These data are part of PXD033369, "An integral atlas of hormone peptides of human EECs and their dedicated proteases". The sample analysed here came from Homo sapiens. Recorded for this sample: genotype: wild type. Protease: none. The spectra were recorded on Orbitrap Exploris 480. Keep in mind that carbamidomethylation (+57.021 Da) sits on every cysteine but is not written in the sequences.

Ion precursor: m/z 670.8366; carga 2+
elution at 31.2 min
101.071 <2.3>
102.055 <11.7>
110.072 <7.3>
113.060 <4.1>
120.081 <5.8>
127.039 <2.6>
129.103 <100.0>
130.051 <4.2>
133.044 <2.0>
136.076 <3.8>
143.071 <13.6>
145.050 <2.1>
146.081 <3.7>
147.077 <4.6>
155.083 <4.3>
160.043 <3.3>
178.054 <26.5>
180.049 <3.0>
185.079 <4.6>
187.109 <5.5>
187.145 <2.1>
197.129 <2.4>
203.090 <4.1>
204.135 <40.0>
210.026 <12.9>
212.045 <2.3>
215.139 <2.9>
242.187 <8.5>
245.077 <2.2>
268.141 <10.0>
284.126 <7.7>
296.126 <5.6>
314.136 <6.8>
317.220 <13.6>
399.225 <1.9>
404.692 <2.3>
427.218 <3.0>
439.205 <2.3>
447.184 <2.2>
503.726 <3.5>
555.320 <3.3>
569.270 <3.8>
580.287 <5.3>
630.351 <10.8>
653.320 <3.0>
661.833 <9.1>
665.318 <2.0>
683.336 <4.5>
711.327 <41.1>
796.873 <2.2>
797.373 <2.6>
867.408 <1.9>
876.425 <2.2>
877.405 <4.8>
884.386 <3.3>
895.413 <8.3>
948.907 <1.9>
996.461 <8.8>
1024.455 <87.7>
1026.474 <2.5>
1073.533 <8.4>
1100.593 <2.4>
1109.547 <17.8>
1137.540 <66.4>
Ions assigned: {"204.135": "y2 +KG", "317.220": "y3 +I", "630.351": "y6 +PSE", "1073.533": "y11", "268.141": "b2 +(pyro)-QR", "580.287": "b6", "711.327": "b7 +M", "404.692": "b8^2 +P", "895.413": "b9 +S", "1024.455": "b10 +E", "1137.540": "b11 +I", "569.270": "b11^2", "187.109": "y2-17", "877.405": "b9-18", "439.205": "b9-18^2", "503.726": "b10-18^2", "683.336": "a7", "996.461": "a10", "1109.547": "a11", "661.833": "precursor-18^2", "242.187": "int IK", "296.126": "int PSE-18", "314.136": "int PSE", "427.218": "int PSEI", "101.071": "Q immonium", "102.055": "E immonium"}
Candidate: (pyro)-QRPSGAMPSEIKG
Estimated confidence: very high, 99%
Modified residues: cyclisation to pyroglutamate on the N-terminus; Monoisotopic mass: 1339.6554 Da; Precursor mass error: +2.4 ppm; Intensity explained: 60%; Cleavages seen: 7 of 12; Observed mass: 1339.659 Da; Stretches of unproven order: Q1-R2, P3-A6, K12-G13